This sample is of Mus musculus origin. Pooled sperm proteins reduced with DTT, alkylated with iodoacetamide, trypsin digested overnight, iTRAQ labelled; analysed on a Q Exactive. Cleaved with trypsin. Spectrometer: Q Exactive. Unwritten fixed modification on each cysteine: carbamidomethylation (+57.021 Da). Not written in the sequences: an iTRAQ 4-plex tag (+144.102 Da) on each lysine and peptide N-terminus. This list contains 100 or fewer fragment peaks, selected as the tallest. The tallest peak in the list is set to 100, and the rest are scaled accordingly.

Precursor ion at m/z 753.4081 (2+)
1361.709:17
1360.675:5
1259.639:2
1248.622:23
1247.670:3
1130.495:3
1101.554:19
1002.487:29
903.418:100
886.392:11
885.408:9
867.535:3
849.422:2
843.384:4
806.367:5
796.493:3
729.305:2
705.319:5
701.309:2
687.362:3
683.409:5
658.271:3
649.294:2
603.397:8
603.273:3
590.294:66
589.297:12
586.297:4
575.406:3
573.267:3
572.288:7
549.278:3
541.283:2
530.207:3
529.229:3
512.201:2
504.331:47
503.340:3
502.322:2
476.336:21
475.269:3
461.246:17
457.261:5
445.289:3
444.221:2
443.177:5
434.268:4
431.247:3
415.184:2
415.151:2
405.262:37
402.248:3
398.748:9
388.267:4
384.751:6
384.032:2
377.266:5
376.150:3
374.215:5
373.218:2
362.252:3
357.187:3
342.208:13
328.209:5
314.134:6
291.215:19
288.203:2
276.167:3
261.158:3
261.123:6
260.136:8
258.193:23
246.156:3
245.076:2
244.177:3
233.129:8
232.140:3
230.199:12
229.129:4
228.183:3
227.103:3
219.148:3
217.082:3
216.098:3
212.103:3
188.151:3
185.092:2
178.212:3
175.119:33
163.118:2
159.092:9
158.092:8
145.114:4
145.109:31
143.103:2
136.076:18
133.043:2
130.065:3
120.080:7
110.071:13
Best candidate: LFVVPTDESQAR, secure
Matched intensity: 65%
Bond coverage: 11 of 11
Measured neutral mass: 1504.802 Da
Residues whose order the peaks leave open: none
Identified fragments: 175.119 (y(1) +R); 246.156 (y(2) +A); 374.215 (y(3) +Q); 461.246 (y(4) +S); 590.294 (y(5) +E); 705.319 (y(6) +D); 806.367 (y(7) +T); 903.418 (y(8) +P); 1002.487 (y(9) +V); 1101.554 (y(10) +V); 1248.622 (y(11) +F); 258.193 (b(1) +L); 405.262 (b(2) +F); 504.331 (b(3) +V); 603.397 (b(4) +V); 158.092 (y(1)-NH3); 229.129 (y(2)-NH3); 357.187 (y(3)-NH3); 444.221 (y(4)-NH3); 573.267 (y(5)-NH3); 885.408 (y(8)-H2O); 886.392 (y(8)-NH3); 230.199 (a(1)); 377.266 (a(2)); 476.336 (a(3)); 575.406 (a(4)); 216.098 (int(SQ)); 217.082 (int(TD)); 245.076 (int(DE)); 314.134 (int(PTD)); 443.177 (int(PTDE)); 530.207 (int(PTDES)); 658.271 (int(PTDESQ)); 120.080 (immonium F); 145.109 (tag ion)